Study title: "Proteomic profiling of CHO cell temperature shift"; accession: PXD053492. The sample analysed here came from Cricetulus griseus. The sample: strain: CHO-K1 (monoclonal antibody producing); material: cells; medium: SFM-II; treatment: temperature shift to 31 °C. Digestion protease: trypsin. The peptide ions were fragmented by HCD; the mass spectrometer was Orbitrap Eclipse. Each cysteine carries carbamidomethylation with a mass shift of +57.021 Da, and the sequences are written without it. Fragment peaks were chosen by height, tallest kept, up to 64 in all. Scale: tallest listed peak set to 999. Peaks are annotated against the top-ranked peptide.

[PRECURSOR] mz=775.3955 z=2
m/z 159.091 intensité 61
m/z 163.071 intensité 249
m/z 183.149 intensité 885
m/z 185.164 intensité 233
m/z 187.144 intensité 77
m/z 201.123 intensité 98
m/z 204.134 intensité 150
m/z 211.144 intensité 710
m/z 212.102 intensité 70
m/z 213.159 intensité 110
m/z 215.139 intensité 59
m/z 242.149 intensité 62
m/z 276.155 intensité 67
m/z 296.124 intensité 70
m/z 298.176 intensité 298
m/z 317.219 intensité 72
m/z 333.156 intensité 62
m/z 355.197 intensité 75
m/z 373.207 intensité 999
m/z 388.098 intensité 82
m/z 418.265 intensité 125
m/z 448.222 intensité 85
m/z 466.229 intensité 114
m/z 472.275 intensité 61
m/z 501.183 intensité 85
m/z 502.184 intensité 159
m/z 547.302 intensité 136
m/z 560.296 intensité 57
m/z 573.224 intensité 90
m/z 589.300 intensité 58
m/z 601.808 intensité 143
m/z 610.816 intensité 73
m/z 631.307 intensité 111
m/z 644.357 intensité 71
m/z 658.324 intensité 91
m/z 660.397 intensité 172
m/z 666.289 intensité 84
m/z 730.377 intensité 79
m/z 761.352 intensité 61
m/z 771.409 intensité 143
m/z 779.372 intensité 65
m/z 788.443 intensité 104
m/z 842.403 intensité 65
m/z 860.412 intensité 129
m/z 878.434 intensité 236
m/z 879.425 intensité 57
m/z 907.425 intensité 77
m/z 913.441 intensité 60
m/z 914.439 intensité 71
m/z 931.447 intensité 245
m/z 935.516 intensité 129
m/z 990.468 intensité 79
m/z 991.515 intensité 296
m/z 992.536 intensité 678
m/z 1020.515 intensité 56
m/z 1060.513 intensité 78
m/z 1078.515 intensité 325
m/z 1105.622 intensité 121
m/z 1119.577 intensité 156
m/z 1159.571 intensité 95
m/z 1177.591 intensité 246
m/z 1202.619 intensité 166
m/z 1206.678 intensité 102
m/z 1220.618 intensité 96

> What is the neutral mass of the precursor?
1548.776 Da, obtained as 2 × (m/z − 1.00728).

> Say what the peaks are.
163.071: y(2) +SG; 276.155: y(3) +I; 373.207: y(4) +P; 472.275: y(5) +V; 448.222: b(4); 761.352: b(7) +PDT; 860.412: b(8) +V; 931.447: b(9) +A; 1078.515: b(10) +F; 1177.591: b(11) +V; 355.197: y(4)-H2O; 842.403: b(8)-H2O; 913.441: b(9)-H2O; 1060.513: b(10)-H2O; 1159.571: b(11)-H2O; 298.176: internal PIS; 631.307: internal PDTVAF

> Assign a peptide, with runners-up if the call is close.
IGYNPDTVAFVPISG
Match confidence: confident